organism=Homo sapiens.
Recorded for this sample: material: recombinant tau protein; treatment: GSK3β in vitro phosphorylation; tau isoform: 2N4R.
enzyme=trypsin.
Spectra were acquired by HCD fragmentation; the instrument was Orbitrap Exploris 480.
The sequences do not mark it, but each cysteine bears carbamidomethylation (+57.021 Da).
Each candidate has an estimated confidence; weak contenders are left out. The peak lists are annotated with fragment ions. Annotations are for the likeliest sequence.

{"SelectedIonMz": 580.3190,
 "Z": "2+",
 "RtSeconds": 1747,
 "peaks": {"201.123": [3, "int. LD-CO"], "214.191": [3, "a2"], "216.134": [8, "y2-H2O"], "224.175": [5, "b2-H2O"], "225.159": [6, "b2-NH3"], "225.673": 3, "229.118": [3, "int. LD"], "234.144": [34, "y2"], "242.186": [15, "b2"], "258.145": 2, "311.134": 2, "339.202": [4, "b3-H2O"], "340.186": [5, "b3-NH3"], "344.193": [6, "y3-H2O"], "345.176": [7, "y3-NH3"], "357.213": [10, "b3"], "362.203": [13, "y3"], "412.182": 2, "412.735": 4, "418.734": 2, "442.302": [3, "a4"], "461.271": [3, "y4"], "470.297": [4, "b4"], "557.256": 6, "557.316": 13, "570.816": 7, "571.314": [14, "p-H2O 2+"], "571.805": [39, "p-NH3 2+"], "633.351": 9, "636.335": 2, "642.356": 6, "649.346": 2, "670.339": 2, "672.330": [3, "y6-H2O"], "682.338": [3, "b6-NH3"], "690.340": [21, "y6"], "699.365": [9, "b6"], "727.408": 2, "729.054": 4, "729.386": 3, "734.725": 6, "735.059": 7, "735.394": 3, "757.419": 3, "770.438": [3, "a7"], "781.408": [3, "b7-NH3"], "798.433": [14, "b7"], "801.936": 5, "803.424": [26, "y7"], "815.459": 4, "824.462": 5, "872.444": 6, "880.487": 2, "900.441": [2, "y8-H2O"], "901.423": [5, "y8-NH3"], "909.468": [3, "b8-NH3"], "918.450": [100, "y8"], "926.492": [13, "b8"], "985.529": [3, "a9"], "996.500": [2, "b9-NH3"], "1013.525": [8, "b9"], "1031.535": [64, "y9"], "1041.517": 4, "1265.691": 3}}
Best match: KLDLS(fo)NVQSK (90%)
Chemical formula: C49H86N14O18; Precursor error: -0.9 ppm; Share of listed intensity explained: 80%; Bond coverage: 8 of 9; Species: Homo sapiens